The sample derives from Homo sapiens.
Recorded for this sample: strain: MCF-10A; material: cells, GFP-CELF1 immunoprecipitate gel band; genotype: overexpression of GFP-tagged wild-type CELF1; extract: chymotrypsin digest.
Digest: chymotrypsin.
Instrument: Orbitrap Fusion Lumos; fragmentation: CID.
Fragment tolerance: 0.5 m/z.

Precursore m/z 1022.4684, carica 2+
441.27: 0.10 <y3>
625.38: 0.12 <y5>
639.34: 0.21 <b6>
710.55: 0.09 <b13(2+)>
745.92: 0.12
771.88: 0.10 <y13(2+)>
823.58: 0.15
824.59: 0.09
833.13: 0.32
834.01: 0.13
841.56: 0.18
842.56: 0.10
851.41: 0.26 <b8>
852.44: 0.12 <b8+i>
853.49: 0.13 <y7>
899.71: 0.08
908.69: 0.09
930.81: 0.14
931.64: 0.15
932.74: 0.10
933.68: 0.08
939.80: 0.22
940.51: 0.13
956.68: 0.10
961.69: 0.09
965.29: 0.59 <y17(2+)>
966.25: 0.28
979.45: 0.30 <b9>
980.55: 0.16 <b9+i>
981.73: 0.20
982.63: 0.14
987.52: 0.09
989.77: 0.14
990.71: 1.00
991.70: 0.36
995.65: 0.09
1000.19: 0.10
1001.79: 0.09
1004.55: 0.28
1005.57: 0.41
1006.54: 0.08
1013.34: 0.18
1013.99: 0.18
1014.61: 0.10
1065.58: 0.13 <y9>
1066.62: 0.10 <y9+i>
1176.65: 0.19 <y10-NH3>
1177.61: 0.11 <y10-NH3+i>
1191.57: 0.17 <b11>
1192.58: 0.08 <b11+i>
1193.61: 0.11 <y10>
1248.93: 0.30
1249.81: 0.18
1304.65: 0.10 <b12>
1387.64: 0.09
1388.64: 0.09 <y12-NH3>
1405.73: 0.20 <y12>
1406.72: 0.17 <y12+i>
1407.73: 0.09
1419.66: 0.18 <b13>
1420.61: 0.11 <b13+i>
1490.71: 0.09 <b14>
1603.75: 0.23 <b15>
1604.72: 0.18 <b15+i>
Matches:
1. N[Deamidated]GTLDHPDQPDLDAIKM[Oxidation]F (0.90)
PTMs: deamidation on N1 and oxidation on M17
Error: -1.6 ppm
Matched intensity: 40%
Source protein: CUGBP Elav-like family member 1 (CELF1, Q92879)
Location: 2-19
Protein's organism: Homo sapiens
Neutral mass: 2042.922 Da
Order not fixed by the main ion series: G2-D5, P7-D8, P10-D11, K16-F18